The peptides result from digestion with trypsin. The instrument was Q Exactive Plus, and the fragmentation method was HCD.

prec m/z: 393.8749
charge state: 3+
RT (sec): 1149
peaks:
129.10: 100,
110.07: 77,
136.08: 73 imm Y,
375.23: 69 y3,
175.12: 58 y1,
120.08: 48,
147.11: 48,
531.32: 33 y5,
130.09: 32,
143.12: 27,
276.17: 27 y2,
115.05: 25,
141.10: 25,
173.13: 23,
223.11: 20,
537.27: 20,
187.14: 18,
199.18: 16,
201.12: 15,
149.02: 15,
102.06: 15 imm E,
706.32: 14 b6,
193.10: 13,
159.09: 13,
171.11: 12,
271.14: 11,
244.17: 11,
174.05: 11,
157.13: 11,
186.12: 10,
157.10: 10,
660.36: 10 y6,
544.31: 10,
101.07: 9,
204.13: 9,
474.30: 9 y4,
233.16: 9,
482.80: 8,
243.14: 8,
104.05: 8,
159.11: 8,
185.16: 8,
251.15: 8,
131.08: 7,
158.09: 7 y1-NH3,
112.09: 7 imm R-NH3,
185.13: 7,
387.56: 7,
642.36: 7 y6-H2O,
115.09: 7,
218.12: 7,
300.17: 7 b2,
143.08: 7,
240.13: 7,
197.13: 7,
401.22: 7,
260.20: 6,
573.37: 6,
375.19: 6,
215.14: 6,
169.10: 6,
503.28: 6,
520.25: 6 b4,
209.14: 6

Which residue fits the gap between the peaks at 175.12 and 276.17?
A residue mass of 101.05, that of threonine (T), matches the observed gap of 101.05.

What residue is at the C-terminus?
R, that is, arginine.

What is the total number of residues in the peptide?
10 residues.

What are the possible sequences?
GK[GG]GYEGVVTR
Chance of being right: 99%

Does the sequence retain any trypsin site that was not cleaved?
No site was missed.